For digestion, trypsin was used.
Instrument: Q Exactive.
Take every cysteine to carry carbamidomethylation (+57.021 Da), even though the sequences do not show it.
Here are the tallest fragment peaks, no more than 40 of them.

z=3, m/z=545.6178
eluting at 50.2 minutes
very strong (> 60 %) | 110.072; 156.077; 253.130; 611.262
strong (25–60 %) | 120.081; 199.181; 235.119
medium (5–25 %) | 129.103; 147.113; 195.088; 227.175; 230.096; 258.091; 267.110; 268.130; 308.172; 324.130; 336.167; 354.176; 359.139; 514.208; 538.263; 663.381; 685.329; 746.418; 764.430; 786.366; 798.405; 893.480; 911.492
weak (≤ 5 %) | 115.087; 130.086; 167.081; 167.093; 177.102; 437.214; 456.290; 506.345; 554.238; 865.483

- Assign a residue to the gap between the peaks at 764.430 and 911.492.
  Observed 147.062, residue mass 147.068, matched to phenylalanine (F).

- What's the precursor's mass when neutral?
  Computed: 1633.832 Da. Method: (m/z − 1.00728) × 3.

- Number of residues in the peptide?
  14 residues in total.

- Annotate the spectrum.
  * 110.072 = H immonium
* 120.081 = F immonium
* 156.077 = y1
* 167.093 = internal GH-CO
* 195.088 = internal GH
* 199.181 = a2
* 227.175 = b2
* 230.096 = internal PC-CO
* 235.119 = y2-H2O
* 253.130 = y2
* 258.091 = internal PC
* 267.110 = internal HE
* 308.172 = internal LGH
* 324.130 = internal GHE
* 336.167 = y3-H2O
* 354.176 = y3
* 359.139 = internal PCT
* 437.214 = internal LGHE
* 514.208 = y4
* 611.262 = y5
* 663.381 = b6
* 746.418 = b7-H2O
* 764.430 = b7
* 893.480 = b8-H2O
* 911.492 = b8

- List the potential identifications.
  LLLGHETFIPCTPH - very high